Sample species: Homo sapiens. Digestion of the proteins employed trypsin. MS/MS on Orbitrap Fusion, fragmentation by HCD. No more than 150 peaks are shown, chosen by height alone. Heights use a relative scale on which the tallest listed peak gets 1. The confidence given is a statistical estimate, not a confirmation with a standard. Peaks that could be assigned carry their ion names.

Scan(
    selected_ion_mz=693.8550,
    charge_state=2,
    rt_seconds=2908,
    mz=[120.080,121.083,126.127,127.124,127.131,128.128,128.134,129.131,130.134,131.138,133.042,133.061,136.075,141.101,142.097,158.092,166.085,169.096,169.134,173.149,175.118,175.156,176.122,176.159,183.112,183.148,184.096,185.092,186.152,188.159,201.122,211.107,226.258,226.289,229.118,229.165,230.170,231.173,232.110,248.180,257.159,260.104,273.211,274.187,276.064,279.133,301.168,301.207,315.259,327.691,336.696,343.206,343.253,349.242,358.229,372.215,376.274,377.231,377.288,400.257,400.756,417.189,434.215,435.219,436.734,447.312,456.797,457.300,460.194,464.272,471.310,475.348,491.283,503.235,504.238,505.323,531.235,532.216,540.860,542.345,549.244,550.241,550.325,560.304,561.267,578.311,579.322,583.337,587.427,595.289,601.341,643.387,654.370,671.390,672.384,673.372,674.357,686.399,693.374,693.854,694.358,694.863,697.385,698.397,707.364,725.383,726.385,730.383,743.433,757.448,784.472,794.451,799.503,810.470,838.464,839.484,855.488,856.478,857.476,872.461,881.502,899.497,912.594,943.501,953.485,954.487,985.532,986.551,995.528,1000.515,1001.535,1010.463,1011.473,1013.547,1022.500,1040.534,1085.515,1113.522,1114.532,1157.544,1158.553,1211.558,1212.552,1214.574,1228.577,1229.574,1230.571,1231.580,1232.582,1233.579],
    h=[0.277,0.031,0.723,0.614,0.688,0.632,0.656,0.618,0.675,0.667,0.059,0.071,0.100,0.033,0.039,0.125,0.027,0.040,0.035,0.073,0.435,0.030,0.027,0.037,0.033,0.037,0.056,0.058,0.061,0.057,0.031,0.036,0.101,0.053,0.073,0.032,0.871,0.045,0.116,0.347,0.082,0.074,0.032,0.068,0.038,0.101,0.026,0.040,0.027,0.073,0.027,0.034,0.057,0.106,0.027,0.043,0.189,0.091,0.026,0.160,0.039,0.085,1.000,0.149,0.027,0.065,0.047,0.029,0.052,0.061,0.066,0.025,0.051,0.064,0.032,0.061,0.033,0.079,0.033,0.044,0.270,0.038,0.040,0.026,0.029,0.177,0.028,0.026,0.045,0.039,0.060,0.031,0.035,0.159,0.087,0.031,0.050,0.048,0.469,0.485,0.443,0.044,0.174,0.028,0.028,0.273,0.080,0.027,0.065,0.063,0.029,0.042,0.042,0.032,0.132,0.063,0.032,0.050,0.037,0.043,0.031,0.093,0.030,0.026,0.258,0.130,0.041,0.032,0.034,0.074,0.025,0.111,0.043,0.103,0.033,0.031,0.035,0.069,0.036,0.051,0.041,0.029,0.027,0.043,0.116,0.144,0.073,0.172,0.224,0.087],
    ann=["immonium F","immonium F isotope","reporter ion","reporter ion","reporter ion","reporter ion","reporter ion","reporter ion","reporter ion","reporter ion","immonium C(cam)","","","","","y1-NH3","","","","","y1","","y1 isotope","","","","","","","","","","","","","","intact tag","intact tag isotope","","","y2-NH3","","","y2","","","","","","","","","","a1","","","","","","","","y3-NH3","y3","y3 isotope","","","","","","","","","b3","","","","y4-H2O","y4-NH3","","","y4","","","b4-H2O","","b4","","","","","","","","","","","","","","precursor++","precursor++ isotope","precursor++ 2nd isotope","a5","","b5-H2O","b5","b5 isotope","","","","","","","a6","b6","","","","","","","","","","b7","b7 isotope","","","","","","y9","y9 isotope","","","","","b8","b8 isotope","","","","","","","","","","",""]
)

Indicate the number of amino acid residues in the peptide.
It has 10 residues.

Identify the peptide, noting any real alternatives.
(+229.16)-FGGSFLN(+0.98)C(+57.02)VR [99%]

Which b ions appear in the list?
b3, b4, b5, b6, b7 and b8.